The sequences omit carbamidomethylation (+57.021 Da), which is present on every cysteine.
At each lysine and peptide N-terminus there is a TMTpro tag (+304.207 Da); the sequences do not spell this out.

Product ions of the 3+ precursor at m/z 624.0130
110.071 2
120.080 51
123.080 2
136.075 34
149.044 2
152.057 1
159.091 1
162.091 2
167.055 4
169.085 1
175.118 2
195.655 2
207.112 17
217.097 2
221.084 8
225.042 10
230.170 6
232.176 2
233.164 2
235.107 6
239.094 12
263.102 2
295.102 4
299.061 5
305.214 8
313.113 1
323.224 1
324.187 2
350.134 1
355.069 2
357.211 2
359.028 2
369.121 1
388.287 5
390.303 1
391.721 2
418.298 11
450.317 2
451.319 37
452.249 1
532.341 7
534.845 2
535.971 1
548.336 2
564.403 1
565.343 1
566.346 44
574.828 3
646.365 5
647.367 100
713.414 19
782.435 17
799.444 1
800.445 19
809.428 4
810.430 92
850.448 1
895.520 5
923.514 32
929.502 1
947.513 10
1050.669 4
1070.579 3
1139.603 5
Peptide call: LNDYIFSFDK
How sure: 99%
Modifications: only the fixed ones
Share of listed intensity explained: 83%
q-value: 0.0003
Protein's organism: Mus musculus
Fragment annotation:
110.071 2 unassigned
120.080 51 immonium F
123.080 2 unassigned
136.075 34 immonium Y
149.044 2 unassigned
152.057 1 unassigned
159.091 1 unassigned
162.091 2 unassigned
167.055 4 unassigned
169.085 1 unassigned
175.118 2 unassigned
195.655 2 unassigned
207.112 17 internal-FS-CO
217.097 2 internal-FS-H2O
221.084 8 unassigned
225.042 10 unassigned
230.170 6 unassigned
232.176 2 unassigned
233.164 2 unassigned
235.107 6 internal-FS
239.094 12 unassigned
263.102 2 internal-FD
295.102 4 unassigned
299.061 5 unassigned
305.214 8 intact tag
313.113 1 unassigned
323.224 1 unassigned
324.187 2 unassigned
350.134 1 internal-SFD
355.069 2 unassigned
357.211 2 y3^2
359.028 2 unassigned
369.121 1 unassigned
388.287 5 unassigned
390.303 1 a1
391.721 2 y4-H2O^2
418.298 11 b1
450.317 2 unassigned
451.319 37 y1
452.249 1 unassigned
532.341 7 b2
534.845 2 unassigned
535.971 1 unassigned
548.336 2 y2-H2O
564.403 1 unassigned
565.343 1 unassigned
566.346 44 y2
574.828 3 unassigned
646.365 5 unassigned
647.367 100 b3
713.414 19 y3
782.435 17 y4-H2O
799.444 1 unassigned
800.445 19 y4
809.428 4 unassigned
810.430 92 b4
850.448 1 unassigned
895.520 5 a5
923.514 32 b5
929.502 1 y5-H2O
947.513 10 y5
1050.669 4 unassigned
1070.579 3 b6
1139.603 5 b7-H2O

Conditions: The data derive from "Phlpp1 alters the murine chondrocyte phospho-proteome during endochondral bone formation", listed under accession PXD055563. Sample: Mus musculus. Cleaved with trypsin. Instrument used: Orbitrap Fusion Lumos.